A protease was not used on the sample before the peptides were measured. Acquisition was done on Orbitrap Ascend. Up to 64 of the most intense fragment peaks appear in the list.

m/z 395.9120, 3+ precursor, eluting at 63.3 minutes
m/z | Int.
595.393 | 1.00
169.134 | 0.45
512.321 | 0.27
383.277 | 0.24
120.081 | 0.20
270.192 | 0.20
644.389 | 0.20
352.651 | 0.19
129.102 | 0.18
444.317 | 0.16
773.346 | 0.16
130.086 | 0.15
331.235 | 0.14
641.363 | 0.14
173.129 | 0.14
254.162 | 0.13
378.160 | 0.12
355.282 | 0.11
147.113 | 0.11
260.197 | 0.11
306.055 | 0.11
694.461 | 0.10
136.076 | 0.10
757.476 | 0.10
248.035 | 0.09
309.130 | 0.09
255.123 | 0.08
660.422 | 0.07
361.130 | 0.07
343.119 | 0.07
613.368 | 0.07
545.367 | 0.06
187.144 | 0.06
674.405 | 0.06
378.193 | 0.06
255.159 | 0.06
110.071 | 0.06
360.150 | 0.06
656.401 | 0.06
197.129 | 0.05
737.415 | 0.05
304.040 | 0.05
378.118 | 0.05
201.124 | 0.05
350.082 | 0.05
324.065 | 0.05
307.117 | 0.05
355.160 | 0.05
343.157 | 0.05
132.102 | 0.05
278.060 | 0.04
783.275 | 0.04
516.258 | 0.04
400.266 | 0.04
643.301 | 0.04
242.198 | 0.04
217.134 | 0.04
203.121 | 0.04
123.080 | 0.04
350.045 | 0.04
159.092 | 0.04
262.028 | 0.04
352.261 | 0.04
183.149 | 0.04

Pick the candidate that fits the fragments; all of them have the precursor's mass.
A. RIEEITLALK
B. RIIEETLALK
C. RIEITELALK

Choose B, RIIEETLALK. b and y ions matched: 7 for A, 10 for B and 8 for C.

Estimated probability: 0.99
Peaks accounted for:
ion	m/z
y1-H2O	129.102
y1-NH3	130.086
y1	147.113
a2	242.198
y2	260.197
b2	270.192
y3	331.235
a3	355.282
b3	383.277
y4	444.317
b4	512.321
y5	545.367
a5	613.368
b5	641.363
y6-H2O	656.401
y6	674.405